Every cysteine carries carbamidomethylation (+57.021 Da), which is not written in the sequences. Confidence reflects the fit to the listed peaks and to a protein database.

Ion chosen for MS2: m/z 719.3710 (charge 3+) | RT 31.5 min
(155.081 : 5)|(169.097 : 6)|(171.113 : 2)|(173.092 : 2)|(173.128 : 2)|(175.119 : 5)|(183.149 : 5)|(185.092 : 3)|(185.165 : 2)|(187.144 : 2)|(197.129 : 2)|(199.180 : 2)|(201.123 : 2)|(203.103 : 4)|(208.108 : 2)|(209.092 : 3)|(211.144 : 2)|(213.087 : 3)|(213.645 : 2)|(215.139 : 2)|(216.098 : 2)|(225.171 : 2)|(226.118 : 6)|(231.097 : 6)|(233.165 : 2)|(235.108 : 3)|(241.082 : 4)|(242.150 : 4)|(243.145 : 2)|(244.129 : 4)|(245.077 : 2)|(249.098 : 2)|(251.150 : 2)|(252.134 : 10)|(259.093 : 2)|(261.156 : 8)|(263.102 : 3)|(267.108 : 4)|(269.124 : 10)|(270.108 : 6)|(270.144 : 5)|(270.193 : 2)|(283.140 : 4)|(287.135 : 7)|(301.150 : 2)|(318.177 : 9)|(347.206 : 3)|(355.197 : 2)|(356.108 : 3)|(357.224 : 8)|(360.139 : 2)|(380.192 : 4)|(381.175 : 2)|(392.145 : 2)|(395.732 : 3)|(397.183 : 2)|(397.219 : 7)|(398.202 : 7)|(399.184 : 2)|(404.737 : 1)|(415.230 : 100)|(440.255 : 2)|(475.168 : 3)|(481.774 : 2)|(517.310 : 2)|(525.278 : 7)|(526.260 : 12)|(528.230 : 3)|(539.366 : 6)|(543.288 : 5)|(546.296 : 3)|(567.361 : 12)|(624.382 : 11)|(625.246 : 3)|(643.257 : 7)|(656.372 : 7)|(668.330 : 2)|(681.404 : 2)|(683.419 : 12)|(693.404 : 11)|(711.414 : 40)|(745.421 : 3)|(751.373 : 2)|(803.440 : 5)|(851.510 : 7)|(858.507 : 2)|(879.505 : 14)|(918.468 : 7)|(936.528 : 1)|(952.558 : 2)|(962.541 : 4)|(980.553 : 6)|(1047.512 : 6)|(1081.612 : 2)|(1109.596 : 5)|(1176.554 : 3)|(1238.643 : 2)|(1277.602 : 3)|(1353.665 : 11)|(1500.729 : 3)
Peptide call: RISPIGSPATEEDFLQPGNK (near certain)
Calculated monoisotopic mass: 2155.0909 Da
Mass error: +0.1 ppm
Matched intensity: 85%
Cleavages seen: 16 of 19
Taxon: Aliivibrio salmonicida
Neutral mass: 2155.091 Da
Order taken from the database: R1-I2, P4-I5, N19-K20
Peaks accounted for: {"415.230": "y4", "711.414": "b7", "879.505": "b9", "567.361": "b5", "683.419": "a7", "526.260": "y5-NH3", "693.404": "b7-H2O", "1353.665": "b13", "624.382": "b6", "269.124": "int. PGN", "252.134": "int. PAT-H2O", "318.177": "y3", "261.156": "y2", "357.224": "b3", "918.468": "y8", "398.202": "y4-NH3", "643.257": "int. PATEED", "397.219": "y4-H2O", "656.372": "y6", "851.510": "a9", "226.118": "int. QP", "231.097": "int. TE", "169.097": "int. PA", "1047.512": "y9", "539.366": "a5", "980.553": "b10", "1109.596": "b11", "543.288": "y5", "155.081": "int. PG", "183.149": "int. PI-CO", "270.144": "int. PAT", "803.440": "y7", "962.541": "b10-H2O", "283.140": "int. QPG", "242.150": "int. LQ", "203.103": "int. TE-CO", "241.082": "int. EE-H2O", "244.129": "y2-NH3", "213.087": "int. TE-H2O", "263.102": "int. DF", "546.296": "b11-H2O++", "185.092": "int. SP", "235.108": "int. DF-CO", "347.206": "b7-H2O++", "1176.554": "y10", "475.168": "int. TEED", "1277.602": "y11", "395.732": "b8-H2O++", "1500.729": "b14", "528.230": "int. PATEE", "952.558": "a10", "668.330": "b13-H2O++", "245.077": "int. ED", "211.144": "int. PI", "270.193": "b2", "201.123": "int. IS", "360.139": "int. TEE", "259.093": "int. EE", "243.145": "y2-H2O", "392.145": "int. EDF", "355.197": "int. SPIG", "399.184": "int. PATE", "301.150": "y3-NH3", "1238.643": "b12", "481.774": "b10-H2O++", "173.092": "int. AT", "440.255": "b9++", "173.128": "int. IS-CO", "397.183": "int. QPGN", "171.113": "int. IG", "404.737": "b8++"}

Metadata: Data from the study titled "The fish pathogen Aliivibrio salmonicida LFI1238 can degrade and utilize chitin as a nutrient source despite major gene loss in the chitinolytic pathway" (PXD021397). Taxon: Aliivibrio salmonicida LFI1238. The enzyme used for digestion was trypsin. Which instrument and fragmentation? Q Exactive and HCD.